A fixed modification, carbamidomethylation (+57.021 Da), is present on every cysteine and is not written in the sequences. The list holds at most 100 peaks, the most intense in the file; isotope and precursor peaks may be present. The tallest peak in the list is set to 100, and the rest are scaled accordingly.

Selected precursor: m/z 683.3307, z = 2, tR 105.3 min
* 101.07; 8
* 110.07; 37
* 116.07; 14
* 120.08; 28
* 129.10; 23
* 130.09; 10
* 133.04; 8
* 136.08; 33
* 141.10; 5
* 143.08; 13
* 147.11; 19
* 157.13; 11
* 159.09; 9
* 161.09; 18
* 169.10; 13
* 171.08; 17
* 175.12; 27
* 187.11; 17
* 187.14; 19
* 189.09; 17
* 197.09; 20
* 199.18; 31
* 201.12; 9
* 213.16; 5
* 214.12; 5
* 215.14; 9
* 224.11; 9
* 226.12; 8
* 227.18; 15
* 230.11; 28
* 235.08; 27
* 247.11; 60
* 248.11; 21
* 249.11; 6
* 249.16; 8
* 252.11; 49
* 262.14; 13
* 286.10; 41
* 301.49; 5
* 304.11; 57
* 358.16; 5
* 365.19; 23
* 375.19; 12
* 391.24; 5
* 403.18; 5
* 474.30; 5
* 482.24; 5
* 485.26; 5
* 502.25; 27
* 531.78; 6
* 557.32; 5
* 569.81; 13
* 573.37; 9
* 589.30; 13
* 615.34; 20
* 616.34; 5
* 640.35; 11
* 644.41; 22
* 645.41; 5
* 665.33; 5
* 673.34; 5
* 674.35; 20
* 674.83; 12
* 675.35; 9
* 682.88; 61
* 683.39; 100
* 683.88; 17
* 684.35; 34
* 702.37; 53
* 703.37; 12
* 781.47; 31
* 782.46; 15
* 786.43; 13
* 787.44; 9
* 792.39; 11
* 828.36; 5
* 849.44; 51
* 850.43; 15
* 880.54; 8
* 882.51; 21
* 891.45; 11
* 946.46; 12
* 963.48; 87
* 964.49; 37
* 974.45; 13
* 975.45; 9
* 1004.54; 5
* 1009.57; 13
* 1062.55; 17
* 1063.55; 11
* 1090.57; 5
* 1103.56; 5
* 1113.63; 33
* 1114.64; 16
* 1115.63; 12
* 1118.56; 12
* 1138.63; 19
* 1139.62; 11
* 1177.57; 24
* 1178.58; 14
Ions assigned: 175.12 [y1]; 365.19 [y2]; 502.25 [y3]; 615.34 [y4]; 702.37 [y5]; 849.44 [y6]; 963.48 [y7]; 482.24 [y7(2+)]; 1062.55 [y8]; 531.78 [y8(2+)]; 1177.57 [y9]; 589.30 [y9(2+)]; 189.09 [b2]; 304.11 [b3]; 403.18 [b4]; 946.46 [y7-NH3]; 171.08 [b2-H2O]; 286.10 [b3-H2O]; 161.09 [a2]; 375.19 [a4]; 201.12 [int. SL]; 214.12 [int. VN]; 110.07 [imm H]; 120.08 [imm F]; 159.09 [imm W]; 616.34 [y4+i]; 703.37 [y5+i]; 964.49 [y7+i]; 1063.55 [y8+i]; 1178.58 [y9+i]
Plausible peptides:
  STDVNFSLHW(+3.99)R 0.90
Modified residues: oxidation to kynurenine on W10
Molecular formula: C60H88N18O19
Error: -0.3 ppm
Share of listed intensity explained: 38%
Bond coverage: 9 of 10
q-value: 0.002
Protein match: Histone PARylation factor 1 (HPF1, A0A8V0Y6A5)
Protein's organism: Gallus gallus
Observed mass: 1364.647 Da
Stretches of unproven order: S1-T2

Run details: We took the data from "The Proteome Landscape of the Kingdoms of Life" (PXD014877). Proteolysis was carried out with trypsin. MS instrument: Q Exactive | fragmentation: HCD.